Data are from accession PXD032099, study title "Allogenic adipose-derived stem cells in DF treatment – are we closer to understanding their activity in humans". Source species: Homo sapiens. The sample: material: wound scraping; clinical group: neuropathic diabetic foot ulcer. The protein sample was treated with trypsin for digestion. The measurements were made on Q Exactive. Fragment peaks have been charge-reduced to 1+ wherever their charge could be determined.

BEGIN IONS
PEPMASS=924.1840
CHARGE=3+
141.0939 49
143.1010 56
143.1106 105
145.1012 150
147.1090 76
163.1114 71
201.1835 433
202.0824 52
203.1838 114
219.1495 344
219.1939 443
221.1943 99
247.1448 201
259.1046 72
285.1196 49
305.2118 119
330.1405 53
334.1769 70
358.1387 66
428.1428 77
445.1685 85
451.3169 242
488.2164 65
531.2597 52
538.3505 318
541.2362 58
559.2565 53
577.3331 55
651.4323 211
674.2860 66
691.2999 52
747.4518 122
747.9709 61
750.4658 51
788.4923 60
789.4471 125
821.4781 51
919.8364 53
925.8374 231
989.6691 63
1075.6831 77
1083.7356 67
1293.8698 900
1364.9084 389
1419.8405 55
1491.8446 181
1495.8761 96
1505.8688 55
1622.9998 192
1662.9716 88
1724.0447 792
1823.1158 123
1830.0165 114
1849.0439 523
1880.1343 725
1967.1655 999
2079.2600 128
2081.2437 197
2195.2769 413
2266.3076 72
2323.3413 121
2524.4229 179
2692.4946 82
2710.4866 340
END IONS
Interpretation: VFSNGADLSGVTEEAPLK(+304.21)LSK(+304.21)
Confidence in the match: 99%
Molecular formula: C109[13C]14H204N30[15N]2O39
Theoretical neutral mass: 2769.5374 Da
Bonds covered: 17 of 20
Protein match: Alpha-1-antitrypsin (SERPINA1, P01009)
Location: 335-355
Species: Homo sapiens
Order taken from the database: V1-F2, P16-L17
Peak annotations:
1967.1655	y13
1293.8698	y6
1724.0447	y10
1880.1343	y12
2195.2769	y15
1364.9084	y7
219.1495	a2
538.3505	y2
451.3169	y1
651.4323	y3
247.1448	b2
1622.9998	y9
2524.4229	y19
1823.1158	y11
2323.3413	y17
305.2118	intact tag
2266.3076	y16
259.1046	internal SNG
334.1769	b3
1083.7356	y4
674.2860	b7-NH3
358.1387	internal NGAD
488.2164	b5-NH3
330.1405	internal SNGA
559.2565	b6-NH3
691.2999	b7
202.0824	internal SN